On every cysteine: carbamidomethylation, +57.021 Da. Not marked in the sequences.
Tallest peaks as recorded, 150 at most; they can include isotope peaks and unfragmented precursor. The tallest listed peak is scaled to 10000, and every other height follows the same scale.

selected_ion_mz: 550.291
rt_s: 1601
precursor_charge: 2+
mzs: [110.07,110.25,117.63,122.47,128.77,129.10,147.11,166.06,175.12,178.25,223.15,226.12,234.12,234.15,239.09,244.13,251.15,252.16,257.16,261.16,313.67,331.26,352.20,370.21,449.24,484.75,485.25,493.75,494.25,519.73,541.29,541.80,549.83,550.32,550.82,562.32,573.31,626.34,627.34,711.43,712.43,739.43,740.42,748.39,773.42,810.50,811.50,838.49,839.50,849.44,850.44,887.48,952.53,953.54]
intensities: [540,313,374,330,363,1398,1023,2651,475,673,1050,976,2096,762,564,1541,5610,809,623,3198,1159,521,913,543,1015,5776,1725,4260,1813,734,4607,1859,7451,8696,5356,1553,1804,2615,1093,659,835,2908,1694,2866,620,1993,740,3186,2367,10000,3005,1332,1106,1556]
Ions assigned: 110.07: immonium H, 129.10: y1-H2O, 147.11: y1, 223.15: a2, 234.15: y2, 251.15: b2, 252.16: b2 13C, 352.20: b3, 449.24: y5, 484.75: y10-H2O^2, 485.25: y10-H2O^2 13C, 493.75: y10^2, 494.25: y10^2 13C, 541.29: prec-H2O^2, 541.80: prec-H2O^2 13C, 562.32: y6, 748.39: y8, 849.44: y9, 850.44: y9 13C
Proposed sequence: IHTADIGGTSK
Confidence: 0.99
Alternatives: none in contention
PTMs: none
Chemical formula: C46H78N14O17
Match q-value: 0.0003
Source protein: Isocitrate dehydrogenase [NAD] subunit, mitochondrial (idhg-1, Q20049)
Species: Caenorhabditis elegans
Neutral mass: 1098.567 Da
Stretches of unproven order: A4-D5, G7-T9

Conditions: Biological source: Caenorhabditis elegans. Recorded for this sample: material: whole body; genotype: wild type; treatment: Escherichia coli OP50 (control); time: 12 h post L4 (young adult); medium: peptone-free medium plates. Cleaved with trypsin. For these measurements the instrument was Orbitrap Fusion Lumos and fragmentation was done by HCD.